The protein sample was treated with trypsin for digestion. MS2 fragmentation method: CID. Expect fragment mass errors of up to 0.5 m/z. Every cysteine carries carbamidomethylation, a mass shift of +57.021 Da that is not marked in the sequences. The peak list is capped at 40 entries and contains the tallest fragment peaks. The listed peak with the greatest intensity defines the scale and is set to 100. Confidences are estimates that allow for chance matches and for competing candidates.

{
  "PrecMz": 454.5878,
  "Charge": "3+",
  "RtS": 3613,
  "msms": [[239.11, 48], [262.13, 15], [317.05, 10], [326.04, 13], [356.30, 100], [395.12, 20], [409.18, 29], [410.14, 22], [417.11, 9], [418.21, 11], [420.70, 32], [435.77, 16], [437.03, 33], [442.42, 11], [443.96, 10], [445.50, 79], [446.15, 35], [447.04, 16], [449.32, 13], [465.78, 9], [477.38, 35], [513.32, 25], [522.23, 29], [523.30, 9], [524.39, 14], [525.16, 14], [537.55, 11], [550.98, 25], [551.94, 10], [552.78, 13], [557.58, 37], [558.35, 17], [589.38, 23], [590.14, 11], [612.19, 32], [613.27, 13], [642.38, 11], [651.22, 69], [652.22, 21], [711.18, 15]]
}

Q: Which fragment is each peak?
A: 262.13 [y2] | 326.04 [y5²⁺] | 356.30 [b6²⁺] | 409.18 [y3] | 420.70 [b7²⁺] | 477.38 [b8²⁺] | 522.23 [y4] | 523.30 [y4 M+1] | 550.98 [b9²⁺] | 612.19 [b5] | 613.27 [b5 M+1] | 651.22 [y5] | 652.22 [y5 M+1] | 711.18 [b6]

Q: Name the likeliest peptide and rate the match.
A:
  RIDNLVEIFSR: 0.95

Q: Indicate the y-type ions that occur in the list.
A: y2, y3, y4 and y5.

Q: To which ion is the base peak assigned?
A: The ion b6²⁺ accounts for m/z 356.30: the first 6 residues (RIDNLV), charge 2+.